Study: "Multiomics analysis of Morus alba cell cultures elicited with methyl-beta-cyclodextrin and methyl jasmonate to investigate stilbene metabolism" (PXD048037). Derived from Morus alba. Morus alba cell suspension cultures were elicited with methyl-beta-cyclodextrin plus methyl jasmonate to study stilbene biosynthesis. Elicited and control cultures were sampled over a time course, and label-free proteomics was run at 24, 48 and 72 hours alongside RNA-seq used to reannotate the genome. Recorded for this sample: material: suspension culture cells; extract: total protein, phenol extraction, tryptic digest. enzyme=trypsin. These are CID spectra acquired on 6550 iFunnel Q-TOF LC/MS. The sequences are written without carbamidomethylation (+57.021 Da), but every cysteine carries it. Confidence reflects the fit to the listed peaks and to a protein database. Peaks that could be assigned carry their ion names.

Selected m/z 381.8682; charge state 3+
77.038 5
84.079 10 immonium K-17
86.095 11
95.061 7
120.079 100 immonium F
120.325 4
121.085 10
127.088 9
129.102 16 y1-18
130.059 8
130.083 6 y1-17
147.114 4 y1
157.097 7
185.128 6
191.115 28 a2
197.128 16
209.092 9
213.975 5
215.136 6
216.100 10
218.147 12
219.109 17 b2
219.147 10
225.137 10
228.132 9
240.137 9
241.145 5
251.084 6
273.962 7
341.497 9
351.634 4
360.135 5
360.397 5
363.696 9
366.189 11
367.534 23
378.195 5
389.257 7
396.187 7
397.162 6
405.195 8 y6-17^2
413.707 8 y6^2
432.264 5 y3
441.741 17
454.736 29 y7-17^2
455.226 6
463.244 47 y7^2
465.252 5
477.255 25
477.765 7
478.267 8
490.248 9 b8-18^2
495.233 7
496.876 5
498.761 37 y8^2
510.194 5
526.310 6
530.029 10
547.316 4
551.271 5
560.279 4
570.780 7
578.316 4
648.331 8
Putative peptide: FAVQEHNK[Carbamyl]K
Estimated probability: 65%
Could also be: anything else [35%]
Observed mass: 1142.583 Da